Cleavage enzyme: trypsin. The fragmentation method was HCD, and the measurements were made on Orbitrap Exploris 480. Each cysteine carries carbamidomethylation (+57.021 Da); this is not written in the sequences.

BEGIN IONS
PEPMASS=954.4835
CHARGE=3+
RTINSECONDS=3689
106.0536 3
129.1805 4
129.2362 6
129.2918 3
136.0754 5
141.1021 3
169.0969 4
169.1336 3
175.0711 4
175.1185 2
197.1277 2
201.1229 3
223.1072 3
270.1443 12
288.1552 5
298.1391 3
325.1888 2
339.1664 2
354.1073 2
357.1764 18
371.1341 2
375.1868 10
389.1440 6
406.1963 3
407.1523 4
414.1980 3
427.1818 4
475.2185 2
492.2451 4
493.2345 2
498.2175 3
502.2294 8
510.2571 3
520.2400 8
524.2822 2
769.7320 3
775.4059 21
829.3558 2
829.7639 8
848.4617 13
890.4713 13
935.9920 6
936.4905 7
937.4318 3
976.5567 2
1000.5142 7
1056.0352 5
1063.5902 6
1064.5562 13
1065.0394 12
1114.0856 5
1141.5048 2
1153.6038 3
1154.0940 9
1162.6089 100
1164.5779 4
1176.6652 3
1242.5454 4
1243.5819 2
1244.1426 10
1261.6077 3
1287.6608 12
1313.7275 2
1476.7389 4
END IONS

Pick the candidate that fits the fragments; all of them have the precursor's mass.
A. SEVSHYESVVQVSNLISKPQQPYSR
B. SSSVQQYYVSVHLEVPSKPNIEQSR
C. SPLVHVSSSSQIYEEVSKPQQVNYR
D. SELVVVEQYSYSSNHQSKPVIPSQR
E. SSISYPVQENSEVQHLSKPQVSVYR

E (SSISYPVQENSEVQHLSKPQVSVYR).

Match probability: 0.99
Labelled peaks: 1162.6089 is y20^2; 357.1764 is b4-18; 848.4617 is y7; 1287.6608 is y22^2; 270.1443 is b3-18; 1244.1426 is y21^2; 375.1868 is b4; 1154.0940 is y20-17^2; 520.2400 is b5-18; 1000.5142 is y17^2; 936.4905 is y16^2 13C; 1063.5902 is y9; 935.9920 is y16^2; 1114.0856 is y19^2; 136.0754 is Imm-Y; 1056.0352 is b19^2; 288.1552 is b3; 175.0711 is b2; 169.1336 is int PV-28; 1176.6652 is y10; 201.1229 is int SI; 1153.6038 is y20-18^2; 325.1888 is int PVQ; 976.5567 is y8; 1313.7275 is y11; 197.1277 is int PV; 175.1185 is y1; 524.2822 is y4